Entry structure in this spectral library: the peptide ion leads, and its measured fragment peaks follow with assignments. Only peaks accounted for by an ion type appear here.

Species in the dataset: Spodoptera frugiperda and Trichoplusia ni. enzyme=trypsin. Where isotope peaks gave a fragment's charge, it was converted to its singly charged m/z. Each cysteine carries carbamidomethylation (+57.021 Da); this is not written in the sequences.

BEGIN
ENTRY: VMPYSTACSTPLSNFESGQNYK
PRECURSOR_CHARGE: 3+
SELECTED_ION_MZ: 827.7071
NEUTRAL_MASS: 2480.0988
120.081 191 "F immonium"
133.043 87 "C(cam) immonium"
136.076 111 "Y immonium"
147.113 54 "y1"
183.150 308 "int PL-CO"
202.083 118 "int SN"
203.122 603 "a2"
211.144 171 "int PL"
231.116 208 "b2"
233.129 227 "int PY-CO"
261.124 215 "int PY"
277.119 39 "int FE"
280.166 104 "int PLS-H2O"
298.177 131 "int PLS"
310.176 147 "y2"
330.144 116 "int PYS-H2O"
348.153 204 "int PYS"
412.221 50 "int PLSN"
420.155 50 "int STAC"
424.221 208 "y3"
449.204 93 "int PYST"
520.242 164 "int PYSTA"
552.280 89 "y4"
559.291 44 "int PLSNF"
609.302 356 "y5"
679.306 54 "b6"
680.271 174 "int PYSTAC"
692.340 152 "y12 2+"
696.333 874 "y6"
807.362 263 "y7-H2O"
825.373 938 "y7"
972.444 575 "y8"
1069.462 54 "y9-NH3"
1080.456 85 "b10-H2O"
1086.494 440 "y9"
1156.511 258 "y10-NH3"
1173.520 999 "y10"
1269.573 47 "y11-NH3"
1286.610 102 "y11"
1366.639 419 "y12-NH3"
1383.659 830 "y12"
END
Estimated probability: 0.99

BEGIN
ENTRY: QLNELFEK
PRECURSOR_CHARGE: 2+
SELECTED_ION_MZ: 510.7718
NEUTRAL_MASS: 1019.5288
120.081 191 "F immonium"
129.103 297 "y1-H2O"
130.086 225 "y1-NH3"
147.113 417 "y1"
214.155 373 "a2"
224.138 107 "b2-H2O"
225.123 206 "b2-NH3"
226.081 28 "int NE-H2O"
233.164 25 "int LF-CO"
242.150 51 "b2"
244.093 274 "int NE"
249.124 37 "int FE-CO"
258.145 314 "y2-H2O"
261.159 33 "int LF"
276.156 350 "y2"
277.118 40 "int FE"
338.182 32 "b3-H2O"
339.166 373 "b3-NH3"
357.176 214 "int LNE"
423.225 672 "y3"
467.226 245 "b4-H2O"
468.210 218 "b4-NH3"
504.243 32 "int NELF"
536.311 498 "y4"
580.307 382 "b5-H2O"
647.339 112 "y5-H2O"
665.347 251 "y5"
727.383 179 "b6-H2O"
762.368 157 "y6-NH3"
779.393 999 "y6"
856.422 166 "b7-H2O"
874.433 52 "b7"
892.476 160 "y7"
END
Estimated probability: 0.99

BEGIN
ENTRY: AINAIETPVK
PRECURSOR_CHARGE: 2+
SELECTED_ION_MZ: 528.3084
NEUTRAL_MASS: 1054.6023
129.103 15 "y1-H2O"
130.087 11 "y1-NH3"
147.113 54 "y1"
157.134 689 "a2"
158.093 78 "int NA-CO"
169.134 10 "int PV-CO"
185.129 237 "b2"
186.087 93 "int NA"
197.129 27 "int PV"
228.134 26 "int IN"
246.182 10 "y2"
299.172 240 "b3"
343.234 326 "y3"
370.209 94 "b4"
426.273 13 "y4-H2O"
428.217 24 "int NAIE"
444.283 215 "y4"
555.313 72 "y5-H2O"
573.326 264 "y5"
686.409 417 "y6"
757.446 282 "y7"
853.481 35 "y8-H2O"
854.466 151 "y8-NH3"
871.490 999 "y8"
END
Estimated probability: 0.99